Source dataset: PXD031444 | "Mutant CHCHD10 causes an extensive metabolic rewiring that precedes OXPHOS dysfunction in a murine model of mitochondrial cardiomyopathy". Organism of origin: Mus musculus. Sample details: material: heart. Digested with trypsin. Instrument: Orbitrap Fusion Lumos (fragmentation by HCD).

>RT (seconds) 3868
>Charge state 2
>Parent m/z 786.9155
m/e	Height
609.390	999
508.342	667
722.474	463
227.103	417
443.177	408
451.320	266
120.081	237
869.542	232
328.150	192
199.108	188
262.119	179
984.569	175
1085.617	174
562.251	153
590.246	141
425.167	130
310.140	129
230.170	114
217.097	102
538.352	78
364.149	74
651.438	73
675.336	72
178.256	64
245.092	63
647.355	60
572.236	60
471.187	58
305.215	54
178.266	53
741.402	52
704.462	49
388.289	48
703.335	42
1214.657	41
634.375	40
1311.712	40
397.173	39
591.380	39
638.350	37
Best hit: FNPETDFLTGK(tmtpro), 99%
Modified residues: a TMTpro tag on K11
Elemental formula: C66[13C]7H110N14[15N]2O22
Intensity explained: 84%
Protein: Aconitate hydratase, mitochondrial (Aco2, Q99KI0)
Precursor neutral mass: 1571.816 Da
Ion assignments: 609.390 -> y3, 508.342 -> y2, 722.474 -> y4, 227.103 -> internal-PE, 443.177 -> internal-PETD, 451.320 -> y1, 120.081 -> immonium F, 869.542 -> y5, 328.150 -> internal-PET, 199.108 -> internal-PE-CO, 262.119 -> b2, 984.569 -> y6, 1085.617 -> y7, 590.246 -> internal-PETDF, 310.140 -> internal-PET-H2O, 364.149 -> internal-TDF, 245.092 -> b2-NH3, 647.355 -> y9-H2O++, 572.236 -> b5-NH3, 471.187 -> b4-NH3, 305.215 -> cleaved tag, 704.462 -> y4-H2O, 703.335 -> internal-PETDFL, 1214.657 -> y8, 1311.712 -> y9, 591.380 -> y3-H2O